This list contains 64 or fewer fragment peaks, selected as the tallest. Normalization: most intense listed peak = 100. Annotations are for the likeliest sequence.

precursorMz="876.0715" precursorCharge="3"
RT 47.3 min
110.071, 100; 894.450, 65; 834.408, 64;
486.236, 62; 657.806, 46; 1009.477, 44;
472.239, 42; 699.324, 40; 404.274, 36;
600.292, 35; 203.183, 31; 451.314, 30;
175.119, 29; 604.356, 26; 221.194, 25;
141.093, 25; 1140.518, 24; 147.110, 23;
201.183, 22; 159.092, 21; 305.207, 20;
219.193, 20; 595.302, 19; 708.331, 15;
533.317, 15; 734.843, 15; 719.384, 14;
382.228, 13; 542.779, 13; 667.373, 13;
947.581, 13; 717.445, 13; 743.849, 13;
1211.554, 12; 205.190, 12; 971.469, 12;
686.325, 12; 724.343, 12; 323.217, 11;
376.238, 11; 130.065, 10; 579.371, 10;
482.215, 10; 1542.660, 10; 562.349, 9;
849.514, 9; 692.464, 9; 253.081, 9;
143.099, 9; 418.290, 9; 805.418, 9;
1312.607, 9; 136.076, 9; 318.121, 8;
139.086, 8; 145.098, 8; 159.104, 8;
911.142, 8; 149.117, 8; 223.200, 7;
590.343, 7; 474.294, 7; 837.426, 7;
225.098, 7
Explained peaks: 110.071 [imm H] | 175.119 [y1] | 318.121 [y2-NH3] | 404.274 [b1] | 482.215 [y3] | 486.236 [b6++] | 533.317 [b2] | 542.779 [b7++] | 562.349 [a3] | 590.343 [b3] | 595.302 [y4] | 600.292 [b8++] | 657.806 [b9++] | 699.324 [b10-H2O++] | 708.331 [b10++] | 719.384 [b4] | 724.343 [y5] | 734.843 [b11-H2O++] | 743.849 [b11++] | 834.408 [b5] | 837.426 [y6] | 894.450 [y7] | 971.469 [b6] | 1009.477 [y8] | 1140.518 [y9] | 1211.554 [y10] | 1312.607 [y11] | 1542.660 [y13]
What it could be:
- (itraq8)-VEGEDHLDDTAMN(deam)GIELFC(cam)R 0.99
Modifications: an iTRAQ 8-plex tag on the N-terminus, deamidation on N13 and carbamidomethylation on C19 | Precursor error: -2.5 ppm | Cleavages seen: 18 of 19 | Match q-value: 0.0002 | From protein: Vitelline membrane outer layer protein I-like protein (C7M84_002579, A0A3R7P8T0) | Precursor neutral mass: 2625.193 Da

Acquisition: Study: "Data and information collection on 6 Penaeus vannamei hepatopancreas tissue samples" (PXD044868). The sample material stems from Penaeus vannamei. The sample: material: hepatopancreas; treatment: white spot syndrome virus infection; time: 12 h post infection. The protein sample was treated with trypsin for digestion. Measured on Q Exactive HF.